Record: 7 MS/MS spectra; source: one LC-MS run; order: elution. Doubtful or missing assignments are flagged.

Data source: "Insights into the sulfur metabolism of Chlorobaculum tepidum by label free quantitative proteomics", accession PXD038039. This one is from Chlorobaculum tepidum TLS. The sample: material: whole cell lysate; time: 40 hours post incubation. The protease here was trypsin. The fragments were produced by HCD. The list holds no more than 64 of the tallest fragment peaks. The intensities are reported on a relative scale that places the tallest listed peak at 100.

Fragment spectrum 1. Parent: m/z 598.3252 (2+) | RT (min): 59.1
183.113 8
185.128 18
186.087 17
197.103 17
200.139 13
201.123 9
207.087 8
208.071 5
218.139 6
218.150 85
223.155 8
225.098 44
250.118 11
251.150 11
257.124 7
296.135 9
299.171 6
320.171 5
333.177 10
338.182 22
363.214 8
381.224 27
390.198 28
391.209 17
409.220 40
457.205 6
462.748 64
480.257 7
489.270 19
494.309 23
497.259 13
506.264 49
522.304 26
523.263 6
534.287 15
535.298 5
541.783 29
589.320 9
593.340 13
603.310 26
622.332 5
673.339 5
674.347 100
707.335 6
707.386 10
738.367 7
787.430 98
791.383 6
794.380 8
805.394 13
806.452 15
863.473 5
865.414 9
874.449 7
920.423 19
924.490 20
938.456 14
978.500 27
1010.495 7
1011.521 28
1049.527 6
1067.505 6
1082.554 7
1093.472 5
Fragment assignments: 218.150 [y2], 333.177 [y3], 390.198 [y4], 489.270 [y5], 603.310 [y6], 674.347 [y7], 787.430 [y8], 924.490 [y9], 462.748 [y9^2+], 1011.521 [y10], 506.264 [y10^2+], 1082.554 [y11], 541.783 [y11^2+], 185.128 [b2], 409.220 [b4], 522.304 [b5], 593.340 [b6], 707.386 [b7], 806.452 [b8], 863.473 [b9], 978.500 [b10], 200.139 [y2-18], 201.123 [y2-17], 497.259 [y10-18^2+], 391.209 [b4-18], 381.224 [a4], 494.309 [a5], 589.320 [precursor-18^2+], 186.087 [AN internal], 197.103 [SH-28 internal], 207.087 [SH-18 internal], 223.155 [HL-28 internal], 225.098 [SH internal], 251.150 [HL internal], 296.135 [ASH internal], 299.171 [LAN internal], 320.171 [SHL-18 internal], 338.182 [SHL internal]
Leading candidate: LASHLANVGDAK
Confidence: 99%
Could also be: none found
Chemical formula: C51H86N16O17; Precursor mass error: +0.1 ppm; Bonds covered: 10 of 11

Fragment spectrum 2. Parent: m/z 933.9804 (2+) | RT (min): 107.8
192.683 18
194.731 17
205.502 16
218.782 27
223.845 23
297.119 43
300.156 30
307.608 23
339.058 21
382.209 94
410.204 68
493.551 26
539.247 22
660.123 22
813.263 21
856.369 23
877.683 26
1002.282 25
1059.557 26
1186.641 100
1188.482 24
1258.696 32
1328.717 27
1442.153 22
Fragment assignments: 1186.641 [y11], 1328.717 [y13], 297.119 [b3], 410.204 [b4], 539.247 [b5], 382.209 [a4], 300.156 [GIE internal]
Leading candidate: [Gln->pyro-Glu]-QQGIEAAPGESIRDIATK
Confidence: 60%
Could also be: something else, probability 40%

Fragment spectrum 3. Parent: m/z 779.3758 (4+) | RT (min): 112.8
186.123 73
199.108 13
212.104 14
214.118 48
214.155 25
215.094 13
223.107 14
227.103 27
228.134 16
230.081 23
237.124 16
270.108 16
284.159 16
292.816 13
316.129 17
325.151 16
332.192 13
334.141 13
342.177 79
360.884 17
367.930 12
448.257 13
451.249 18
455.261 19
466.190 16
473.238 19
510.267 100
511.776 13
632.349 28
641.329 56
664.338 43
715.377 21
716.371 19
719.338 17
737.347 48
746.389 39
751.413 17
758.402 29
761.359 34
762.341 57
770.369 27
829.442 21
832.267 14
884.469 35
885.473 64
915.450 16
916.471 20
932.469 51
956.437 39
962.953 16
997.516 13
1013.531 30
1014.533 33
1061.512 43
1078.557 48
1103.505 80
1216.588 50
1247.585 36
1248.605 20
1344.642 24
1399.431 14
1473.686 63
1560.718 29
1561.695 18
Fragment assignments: 632.349 [y6], 746.389 [y7], 932.469 [y8], 1061.512 [y9], 1247.585 [y10], 1473.686 [y12], 737.347 [y12^2+], 1560.718 [y13], 758.402 [b8], 829.442 [b9], 916.471 [b10], 915.450 [y8-17], 284.159 [VSP internal]
Leading candidate: KVGISSADASSTSYTVSPEWEWNSANGKR
Confidence: 90%
Could also be: none found
Chemical formula: C134H204N38O48; Precursor mass error: +1.6 ppm; Bonds covered: 10 of 28

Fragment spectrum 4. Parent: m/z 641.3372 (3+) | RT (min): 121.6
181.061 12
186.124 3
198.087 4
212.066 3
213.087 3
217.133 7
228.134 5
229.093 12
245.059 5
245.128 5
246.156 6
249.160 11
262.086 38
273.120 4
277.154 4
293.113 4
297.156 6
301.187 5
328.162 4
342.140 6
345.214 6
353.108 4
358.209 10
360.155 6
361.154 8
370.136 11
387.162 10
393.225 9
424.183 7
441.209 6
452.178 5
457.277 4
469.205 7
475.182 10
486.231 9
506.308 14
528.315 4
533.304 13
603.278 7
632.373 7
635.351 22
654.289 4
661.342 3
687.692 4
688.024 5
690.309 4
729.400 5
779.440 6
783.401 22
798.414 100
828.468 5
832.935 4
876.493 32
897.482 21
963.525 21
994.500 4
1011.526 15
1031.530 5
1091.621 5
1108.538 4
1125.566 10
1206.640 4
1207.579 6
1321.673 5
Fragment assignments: 635.351 [y5], 457.277 [b9^2+]
Leading candidate: IAKIGTVETNEMM[Oxidation]VIEK
Confidence: 50%
Could also be: IAKIGTVETNEM[Oxidation]MVIEK, probability 5%; something else, probability 45%
Same sequence; the site is what is uncertain.
Probably mixed in: GGLYIPDTGKEKPMYGEVVAVGPGK, charge 4, m/z 641.34; its peaks: 228.134 [b3], 301.187 [y3], 358.209 [y4], 528.315 [y6]

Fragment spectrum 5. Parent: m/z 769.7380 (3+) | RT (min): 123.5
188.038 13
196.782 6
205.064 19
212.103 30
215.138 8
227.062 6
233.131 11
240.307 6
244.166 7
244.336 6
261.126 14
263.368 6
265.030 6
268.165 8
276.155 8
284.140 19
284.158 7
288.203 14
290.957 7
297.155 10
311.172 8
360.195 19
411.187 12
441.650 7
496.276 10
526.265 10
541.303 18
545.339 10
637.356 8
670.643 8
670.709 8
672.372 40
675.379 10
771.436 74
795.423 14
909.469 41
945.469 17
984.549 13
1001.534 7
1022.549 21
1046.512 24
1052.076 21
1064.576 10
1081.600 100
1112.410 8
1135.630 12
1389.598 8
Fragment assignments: 288.203 [y2], 545.339 [y4], 771.436 [y6], 984.549 [y8], 1081.600 [y9], 541.303 [y9^2+], 1052.076 [y19^2+], 205.064 [b2], 1064.576 [y9-17], 311.172 [PNV internal], 411.187 [PPDT internal], 637.356 [PPDTIL internal]
Leading candidate: GM[Oxidation]PPDTILSANIPNVPEKEIR
Confidence: 90%
Could also be: none found
Chemical formula: C100H167N27O33S; Precursor mass error: -0.8 ppm; Bonds covered: 6 of 20
Probably mixed in: M[Oxidation]LVQSIGSNESVTGTDPWIEK, charge 3, m/z 769.71; its peaks: 261.126 [b2], 276.155 [y2], 360.195 [b3], 672.372 [y5], 945.469 [y8], 1046.512 [y9]

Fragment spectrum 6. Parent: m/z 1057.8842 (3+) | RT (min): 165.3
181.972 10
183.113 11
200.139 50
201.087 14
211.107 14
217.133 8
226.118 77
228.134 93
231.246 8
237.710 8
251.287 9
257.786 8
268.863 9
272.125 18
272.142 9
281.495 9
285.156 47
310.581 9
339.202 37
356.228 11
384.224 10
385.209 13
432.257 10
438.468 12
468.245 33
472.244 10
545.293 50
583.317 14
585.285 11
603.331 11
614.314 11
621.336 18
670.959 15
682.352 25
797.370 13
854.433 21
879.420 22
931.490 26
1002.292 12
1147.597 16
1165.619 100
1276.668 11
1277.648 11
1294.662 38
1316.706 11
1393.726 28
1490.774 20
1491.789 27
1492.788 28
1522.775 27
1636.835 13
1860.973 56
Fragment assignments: 545.293 [y5], 682.352 [y6], 854.433 [y8], 1165.619 [y11], 583.317 [y11^2+], 1294.662 [y12], 1393.726 [y13], 1522.775 [y14], 1860.973 [y17], 228.134 [b2], 285.156 [b3], 384.224 [b4], 614.314 [b6], 211.107 [b2-17], 468.245 [b5-17], 797.370 [b8-17], 200.139 [a2], 356.228 [a4], 201.087 [EA internal], 226.118 [PQ internal], 272.125 [AAE internal], 339.202 [LPQ internal], 385.209 [AEIA internal], 621.336 [PTLTAH internal]
Leading candidate: NLGVTEAEIAAELPQIEVEPTLTAHPTEAK
Confidence: 90%
Could also be: none found
Chemical formula: C139H227N35O49; Precursor mass error: -1.2 ppm; Bonds covered: 12 of 29

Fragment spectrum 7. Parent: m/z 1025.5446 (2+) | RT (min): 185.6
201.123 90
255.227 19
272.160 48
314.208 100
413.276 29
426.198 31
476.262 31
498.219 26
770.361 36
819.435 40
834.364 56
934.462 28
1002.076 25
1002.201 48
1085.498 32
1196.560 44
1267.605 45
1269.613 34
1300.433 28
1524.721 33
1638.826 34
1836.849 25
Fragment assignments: 476.262 [y4], 819.435 [y7], 934.462 [y8], 1196.560 [y10], 1267.605 [y11], 1524.721 [y14], 201.123 [b2], 314.208 [b3], 413.276 [b4], 272.160 [SLA internal]
Leading candidate: SLLVIGSLAFDDIETPFGR
Confidence: 99%
Could also be: none found
Chemical formula: C94H148N22O29; Precursor mass error: -1.8 ppm; Bonds covered: 9 of 18